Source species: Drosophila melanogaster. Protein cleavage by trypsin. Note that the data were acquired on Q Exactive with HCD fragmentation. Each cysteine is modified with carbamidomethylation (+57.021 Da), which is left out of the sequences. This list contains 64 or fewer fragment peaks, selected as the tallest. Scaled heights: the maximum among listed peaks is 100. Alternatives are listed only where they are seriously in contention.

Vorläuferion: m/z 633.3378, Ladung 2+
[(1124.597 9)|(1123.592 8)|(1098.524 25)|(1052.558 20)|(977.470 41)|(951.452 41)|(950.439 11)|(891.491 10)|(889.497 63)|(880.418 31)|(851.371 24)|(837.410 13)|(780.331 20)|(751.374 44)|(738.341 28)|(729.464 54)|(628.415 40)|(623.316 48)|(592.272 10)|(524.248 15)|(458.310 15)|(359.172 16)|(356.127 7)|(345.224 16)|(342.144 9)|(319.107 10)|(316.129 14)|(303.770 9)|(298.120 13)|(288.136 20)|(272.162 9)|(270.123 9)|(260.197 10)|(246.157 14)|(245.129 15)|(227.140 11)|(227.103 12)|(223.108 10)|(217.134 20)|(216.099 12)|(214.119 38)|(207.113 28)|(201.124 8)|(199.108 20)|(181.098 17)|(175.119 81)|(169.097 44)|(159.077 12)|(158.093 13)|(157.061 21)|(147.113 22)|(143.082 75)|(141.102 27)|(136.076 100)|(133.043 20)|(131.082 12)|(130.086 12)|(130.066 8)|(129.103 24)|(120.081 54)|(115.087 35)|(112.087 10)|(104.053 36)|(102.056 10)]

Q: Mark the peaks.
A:
175.119 y1
246.157 y2
345.224 y3
458.310 y4
628.415 y6
729.464 y7
889.497 y8
1052.558 y9
1123.592 y10
143.082 b2
214.119 b3
158.093 y1-NH3
359.172 b4-H2O
115.087 a2
272.162 internal TGL
319.107 internal CTG
112.087 immonium R-NH3
133.043 immonium C(cam)
136.076 immonium Y
1124.597 y10 13C

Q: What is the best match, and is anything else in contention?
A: AAAYCTGLLVAR (99%)

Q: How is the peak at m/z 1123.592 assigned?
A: The ion at m/z 1123.592 is y10, corresponding to the last 10 residues (AYCTGLLVAR), charge 1+.

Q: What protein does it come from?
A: Large ribosomal subunit protein uL18 (RpL5, Q9W5R8), residues 96 to 107 (other genes whose proteins hold it: 1).

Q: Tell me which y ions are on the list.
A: y1, y2, y3, y4, y6, y7, y8, y9 and y10.